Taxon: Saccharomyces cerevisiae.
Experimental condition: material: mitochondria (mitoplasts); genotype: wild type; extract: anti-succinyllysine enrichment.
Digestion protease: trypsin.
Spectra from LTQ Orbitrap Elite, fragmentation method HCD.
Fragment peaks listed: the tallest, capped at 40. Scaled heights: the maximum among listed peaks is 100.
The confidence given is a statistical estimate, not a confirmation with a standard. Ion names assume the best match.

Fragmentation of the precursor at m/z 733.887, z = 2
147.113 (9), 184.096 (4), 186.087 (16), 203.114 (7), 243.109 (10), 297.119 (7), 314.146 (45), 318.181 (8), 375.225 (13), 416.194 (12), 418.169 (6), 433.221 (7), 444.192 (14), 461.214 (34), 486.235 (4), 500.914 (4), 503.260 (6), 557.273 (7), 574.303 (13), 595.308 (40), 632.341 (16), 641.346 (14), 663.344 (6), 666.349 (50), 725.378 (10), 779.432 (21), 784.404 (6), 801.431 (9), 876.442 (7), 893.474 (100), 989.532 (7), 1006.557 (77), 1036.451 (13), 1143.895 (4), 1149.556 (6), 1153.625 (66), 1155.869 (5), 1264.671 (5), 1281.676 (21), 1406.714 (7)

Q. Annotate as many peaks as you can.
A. 147.113 [y1+] | 186.087 [b2+] | 243.109 [NQ internal] | 297.119 [b3-NH3+] | 314.146 [b3+] | 375.225 [y2+] | 433.221 [a4+] | 444.192 [b4-NH3+] | 461.214 [b4+] | 503.260 [NQFI internal] | 557.273 [b5-NH3+] | 574.303 [b5+] | 595.308 [y4+] | 641.346 [y10++] | 666.349 [y5+] | 725.378 [prec-NH3++] | 779.432 [y6+] | 784.404 [b7-NH3+] | 801.431 [b7+] | 876.442 [y7-NH3+] | 893.474 [y7+] | 989.532 [y8-NH3+] | 1006.557 [y8+] | 1153.625 [y9+] | 1281.676 [y10+]

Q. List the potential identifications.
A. ANQFINLAGYK[Succinyl]K (0.85)

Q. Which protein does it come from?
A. Cytochrome b-c1 complex subunit 7, mitochondrial (QCR7, P00128), residues 29 to 40.

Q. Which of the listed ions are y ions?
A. y1, y2, y4, y5, y6, y7, y8, y9 and y10.

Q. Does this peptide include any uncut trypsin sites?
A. Zero missed sites.

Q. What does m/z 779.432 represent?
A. At m/z 779.432 the ion is y6+, which denotes the last 6 residues (LAGYKK), charge 1+.